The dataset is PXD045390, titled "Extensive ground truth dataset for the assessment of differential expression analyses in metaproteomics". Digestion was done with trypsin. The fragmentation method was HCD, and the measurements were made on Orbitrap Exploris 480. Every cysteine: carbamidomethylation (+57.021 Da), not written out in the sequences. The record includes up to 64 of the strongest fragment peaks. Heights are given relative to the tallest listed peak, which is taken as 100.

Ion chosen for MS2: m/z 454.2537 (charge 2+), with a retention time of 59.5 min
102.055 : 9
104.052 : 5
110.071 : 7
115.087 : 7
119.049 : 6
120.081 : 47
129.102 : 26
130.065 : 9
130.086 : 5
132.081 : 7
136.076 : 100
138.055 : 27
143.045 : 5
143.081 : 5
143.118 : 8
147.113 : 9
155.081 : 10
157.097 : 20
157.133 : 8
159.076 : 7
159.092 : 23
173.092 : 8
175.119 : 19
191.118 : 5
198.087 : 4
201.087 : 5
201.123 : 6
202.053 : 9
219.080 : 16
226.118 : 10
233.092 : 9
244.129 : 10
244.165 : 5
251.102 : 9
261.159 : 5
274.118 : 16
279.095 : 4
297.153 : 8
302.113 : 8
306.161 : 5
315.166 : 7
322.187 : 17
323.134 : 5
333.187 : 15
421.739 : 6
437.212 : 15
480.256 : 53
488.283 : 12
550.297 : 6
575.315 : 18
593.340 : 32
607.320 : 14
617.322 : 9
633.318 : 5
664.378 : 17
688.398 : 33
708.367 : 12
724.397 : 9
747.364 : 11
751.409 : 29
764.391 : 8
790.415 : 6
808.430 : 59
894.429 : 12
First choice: VGSAIFGTR
Est. probability: 0.99
Formula: C40H66N12O12
Mass error: +0.6 ppm
Backbone bonds with an ion: 7 of 8
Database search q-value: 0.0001
Residues whose order the peaks leave open: G7-T8
Explained peaks: y_8 808.430, y_4 480.256, imm(F) 120.081, y_5 593.340, y_7 751.409, a_2 129.102, b_2 157.097, y_1 175.119, b_6 575.315, y_6 664.378, y_3 333.187, b_3 244.129, b_3-H2O 226.118, b_4-H2O 297.153, int SA 159.076, b_4 315.166, y_8-H2O 790.415, int IF 261.159
Further peaks fit a co-eluting peptide: EATGIDFR/2 at m/z 454.73, with b_2 201.087, y_2 322.187, y_3 437.212, y_4 550.297, y_5 607.320, y_6 708.367